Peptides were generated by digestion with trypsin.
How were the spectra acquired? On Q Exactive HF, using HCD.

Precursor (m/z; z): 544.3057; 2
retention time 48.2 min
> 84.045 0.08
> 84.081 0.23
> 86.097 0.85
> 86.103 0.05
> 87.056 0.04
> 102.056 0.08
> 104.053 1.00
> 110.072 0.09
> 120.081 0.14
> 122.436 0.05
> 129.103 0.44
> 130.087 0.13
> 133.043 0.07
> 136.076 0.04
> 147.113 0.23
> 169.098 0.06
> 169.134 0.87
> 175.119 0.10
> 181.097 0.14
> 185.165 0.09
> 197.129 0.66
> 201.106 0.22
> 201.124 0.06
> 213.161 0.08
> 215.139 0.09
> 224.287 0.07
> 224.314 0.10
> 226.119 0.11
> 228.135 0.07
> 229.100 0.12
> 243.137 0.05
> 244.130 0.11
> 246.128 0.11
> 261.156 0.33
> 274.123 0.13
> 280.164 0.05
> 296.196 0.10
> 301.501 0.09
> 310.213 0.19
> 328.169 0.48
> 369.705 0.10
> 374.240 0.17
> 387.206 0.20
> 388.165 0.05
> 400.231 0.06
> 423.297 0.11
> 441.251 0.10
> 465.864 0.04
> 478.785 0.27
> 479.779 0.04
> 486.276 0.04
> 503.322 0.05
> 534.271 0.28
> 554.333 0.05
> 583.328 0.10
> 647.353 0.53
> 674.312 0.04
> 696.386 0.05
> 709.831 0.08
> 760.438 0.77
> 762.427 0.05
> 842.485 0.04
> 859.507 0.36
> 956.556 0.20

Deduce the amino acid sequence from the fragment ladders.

The precursor ion at m/z 544.3057 carries charge 2+, so its neutral mass is 1086.597 Da.

Here is the y series, read from the C-terminus and starting from water plus a proton (19.018):
y1 147.113: +128.095 = K
y2 261.156: +114.043 = N
y3 374.240: +113.084 = L/I
y4 534.271: +160.031 = C(+57.02)
y5 647.353: +113.082 = L/I
y6 760.438: +113.085 = L/I
y7 859.507: +99.069 = V
y8 956.556: +97.049 = P
From the last y ion up to MH+: 131.05 = M

In the b series, reading runs from the N-terminus and begins at a proton (1.007):
b2 229.100: +228.093 = a gap that may be D + L/I, or E + V, or M + P, or N + N (this step gives no order)
b3 328.169: +99.069 = V
b4 441.251: +113.082 = L/I
b5 554.333: +113.082 = L/I

The spectrum matches MPVILC(cam)INK, whose calculated mass is 1086.593 Da. Caveat: nothing in these steps tells L from I.

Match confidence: confident
Assigned peaks:
84.08 Imm-K-NH3
86.10 Imm-L/I
87.06 Imm-N
104.05 Imm-M
129.10 y1-H2O
130.09 y1-NH3
133.04 Imm-C(cam)
147.11 y1
169.13 internal-PV-CO
185.17 internal-VI-CO
197.13 internal-PV
201.11 a2
213.16 internal-VI
228.14 internal-IN
229.10 b2
244.13 y2-NH3
246.13 internal-LC(cam)-CO
261.16 y2
274.12 internal-LC(cam)
310.21 internal-PVI
328.17 b3
374.24 y3
387.21 internal-ILC(cam)
388.17 internal-C(cam)IN
423.30 internal-PVIL
441.25 b4
478.79 y8++
486.28 internal-VILC(cam)
534.27 y4
554.33 b5
583.33 internal-PVILC(cam)
647.35 y5
760.44 y6
842.49 y7-NH3
859.51 y7
956.56 y8